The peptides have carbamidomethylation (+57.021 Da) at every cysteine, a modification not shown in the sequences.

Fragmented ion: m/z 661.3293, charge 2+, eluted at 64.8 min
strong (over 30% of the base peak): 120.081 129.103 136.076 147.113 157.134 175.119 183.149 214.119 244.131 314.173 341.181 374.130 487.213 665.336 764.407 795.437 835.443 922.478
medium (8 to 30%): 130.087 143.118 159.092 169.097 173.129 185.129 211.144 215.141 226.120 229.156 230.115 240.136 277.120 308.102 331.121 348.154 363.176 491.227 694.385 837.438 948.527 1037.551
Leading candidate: (carb)-TDNLAVSAQGFR 40%
Measured neutral mass: 1320.644 Da
Fragment matches:
* 120.081 = F immonium
* 175.119 = y1+
* 374.130 = b3+
* 487.213 = b4+
* 665.336 = y6+
* 764.407 = y7+
* 835.443 = y8+
* 948.527 = y9+

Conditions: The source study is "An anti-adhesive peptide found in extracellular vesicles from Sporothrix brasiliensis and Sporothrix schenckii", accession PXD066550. Organism: Sporothrix sp. Digestion of the proteins employed trypsin. Acquisition details: instrument Orbitrap Exploris 480, fragmentation HCD.